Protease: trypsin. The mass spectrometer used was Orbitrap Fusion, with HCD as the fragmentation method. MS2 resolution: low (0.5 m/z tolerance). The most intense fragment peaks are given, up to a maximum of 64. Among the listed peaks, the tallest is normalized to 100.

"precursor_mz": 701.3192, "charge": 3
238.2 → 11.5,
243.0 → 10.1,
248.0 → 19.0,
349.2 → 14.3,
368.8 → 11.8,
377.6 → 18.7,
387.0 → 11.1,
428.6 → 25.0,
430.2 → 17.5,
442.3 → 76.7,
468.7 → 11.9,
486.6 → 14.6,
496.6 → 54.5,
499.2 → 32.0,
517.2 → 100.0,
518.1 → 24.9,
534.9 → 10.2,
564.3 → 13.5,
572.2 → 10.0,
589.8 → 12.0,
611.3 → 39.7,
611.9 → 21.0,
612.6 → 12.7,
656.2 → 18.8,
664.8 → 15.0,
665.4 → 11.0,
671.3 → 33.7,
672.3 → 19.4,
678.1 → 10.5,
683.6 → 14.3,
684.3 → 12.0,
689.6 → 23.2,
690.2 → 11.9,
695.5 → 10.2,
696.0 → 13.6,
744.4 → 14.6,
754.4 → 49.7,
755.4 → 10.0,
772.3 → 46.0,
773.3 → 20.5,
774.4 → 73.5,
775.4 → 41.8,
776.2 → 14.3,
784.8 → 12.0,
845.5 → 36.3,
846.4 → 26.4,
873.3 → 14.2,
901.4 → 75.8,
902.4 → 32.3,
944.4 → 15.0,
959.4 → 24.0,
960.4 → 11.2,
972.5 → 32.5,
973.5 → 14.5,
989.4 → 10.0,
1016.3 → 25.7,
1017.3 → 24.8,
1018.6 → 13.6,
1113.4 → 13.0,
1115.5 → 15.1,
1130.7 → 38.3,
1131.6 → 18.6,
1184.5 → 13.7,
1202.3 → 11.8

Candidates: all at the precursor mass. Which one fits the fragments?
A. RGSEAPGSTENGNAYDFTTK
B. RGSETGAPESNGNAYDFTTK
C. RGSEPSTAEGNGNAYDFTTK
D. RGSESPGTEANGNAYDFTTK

Option: D; peptide: RGSESPGTEANGNAYDFTTK. The counts of b and y ions that match are 16 for A, 16 for B, 17 for C and 21 for D.

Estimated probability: 99%
Fragment ions: 248.0 -> y2, 349.2 -> y3, 430.2 -> b4, 486.6 -> b10 2+, 499.2 -> b5-H2O, 517.2 -> b5, 518.1 -> b5 iso1, 534.9 -> b11-H2O 2+, 572.2 -> b12 2+, 611.3 -> y5, 664.8 -> b14 2+, 671.3 -> b7, 672.3 -> b7 iso1, 695.5 -> prec-H2O 3+, 744.4 -> a8, 754.4 -> b8-H2O, 772.3 -> b8, 773.3 -> b8 iso1, 774.4 -> y6, 775.4 -> y6 iso1, 845.5 -> y7, 901.4 -> b9 or y17 2+, 959.4 -> y8, 960.4 -> y8 iso1, 972.5 -> b10, 1130.7 -> y10, 1131.6 -> y10 iso1, 1184.5 -> y11-NH3